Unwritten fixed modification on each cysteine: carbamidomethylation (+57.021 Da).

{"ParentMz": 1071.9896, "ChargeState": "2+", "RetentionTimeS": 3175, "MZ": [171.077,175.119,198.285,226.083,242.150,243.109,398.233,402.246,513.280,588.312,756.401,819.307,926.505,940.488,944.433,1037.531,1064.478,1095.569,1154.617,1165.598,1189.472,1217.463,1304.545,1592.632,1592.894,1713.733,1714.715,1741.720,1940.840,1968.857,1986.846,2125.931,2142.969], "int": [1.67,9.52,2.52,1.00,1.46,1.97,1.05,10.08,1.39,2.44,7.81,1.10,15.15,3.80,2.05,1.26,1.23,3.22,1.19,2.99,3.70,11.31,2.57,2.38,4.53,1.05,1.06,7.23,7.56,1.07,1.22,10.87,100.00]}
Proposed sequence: NQNTCAFMVEPIQGEAGVR with a sodium ion in place of a proton (+21.982 Da) (unlocalised)
Confidence in the match: 0.40
Measured neutral mass: 2141.965 Da
Matched peaks: y1 (175.12), b2-NH3 (226.08), b2 (243.11), y4 (402.25), y5-H2O (513.28), y6 (588.31), b7-NH3 (819.31), y9 (926.51), a10 (1189.47), b10 (1217.46), a15 (1713.73), b15 (1741.72), b18 (1968.86), precursor (2142.97)

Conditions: Organism: Schistosoma mansoni. Sample conditions: material: esophageal fragment; time: adult, 45 days after mouse infection. The proteins were cleaved with trypsin.